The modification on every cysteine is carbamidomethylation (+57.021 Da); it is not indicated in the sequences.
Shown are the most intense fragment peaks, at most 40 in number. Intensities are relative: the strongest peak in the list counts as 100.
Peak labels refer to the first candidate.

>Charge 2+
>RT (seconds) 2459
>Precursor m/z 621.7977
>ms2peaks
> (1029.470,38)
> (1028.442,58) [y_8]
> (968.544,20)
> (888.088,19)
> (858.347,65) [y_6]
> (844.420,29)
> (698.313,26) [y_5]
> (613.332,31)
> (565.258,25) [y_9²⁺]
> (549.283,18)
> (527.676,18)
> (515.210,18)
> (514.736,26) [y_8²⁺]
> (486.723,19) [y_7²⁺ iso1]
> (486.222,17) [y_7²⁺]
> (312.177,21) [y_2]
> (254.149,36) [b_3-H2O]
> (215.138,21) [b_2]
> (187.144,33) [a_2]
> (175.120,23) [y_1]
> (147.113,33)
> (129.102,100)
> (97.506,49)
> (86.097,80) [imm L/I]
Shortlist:
  ITGLCQEEHR (firm, 99%)
Modifications: only the fixed ones
Formula: C50H83N17O18S
Precursor error: -1.1 ppm
Intensity explained: 55%
Backbone bonds with an ion: 7 of 9
Protein match: Large ribosomal subunit protein mL66 (MRPS18A, Q9NVS2)
Protein positions: 104-113
Species: Homo sapiens
Precursor neutral mass: 1241.581 Da

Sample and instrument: Species in the dataset: Homo sapiens and Mus musculus. The sample was digested using trypsin. The experiment used Q Exactive as its mass spectrometer.